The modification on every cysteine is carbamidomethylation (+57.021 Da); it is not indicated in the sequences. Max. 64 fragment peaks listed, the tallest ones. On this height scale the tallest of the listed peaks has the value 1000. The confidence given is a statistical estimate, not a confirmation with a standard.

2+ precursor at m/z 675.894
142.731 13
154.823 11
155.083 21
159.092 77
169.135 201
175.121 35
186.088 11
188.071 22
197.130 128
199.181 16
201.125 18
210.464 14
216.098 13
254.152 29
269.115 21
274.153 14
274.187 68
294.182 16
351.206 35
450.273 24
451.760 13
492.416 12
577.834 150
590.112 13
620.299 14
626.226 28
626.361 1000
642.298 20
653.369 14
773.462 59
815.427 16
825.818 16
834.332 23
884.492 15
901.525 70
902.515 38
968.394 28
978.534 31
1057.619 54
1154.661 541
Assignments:
* 175.121 = y_1 +R
* 274.187 = y_2 +V
* 773.462 = y_7
* 901.525 = y_8 +Q
* 1057.619 = y_10 +GV
* 1154.661 = y_11 +P
* 577.834 = y_11++
* 626.361 = y_12++ +P
* 197.130 = b_2 +VP
* 294.182 = b_3 +P
* 351.206 = b_4 +G
* 450.273 = b_5 +V
* 884.492 = y_8-NH3
* 169.135 = a_2
* 155.083 = PG internal
* 186.088 = QG internal
* 254.152 = PGV internal
Rank 1: VPPGVQGTIVEVR
Est. probability: 0.99
Calculated mass: 1349.7667 Da
Matched intensity: 84%
Bonds covered: 8 of 12
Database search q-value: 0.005
Residues the ladder does not order: G7-E11

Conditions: Species listed for the study: Methylocystis rosea SV97 and Methylocapsa palsarum. Sample conditions: strain: MG08; material: cells from filter culture. The proteins were cleaved with trypsin. For these measurements the instrument was Orbitrap Exploris 480 and fragmentation was done by HCD.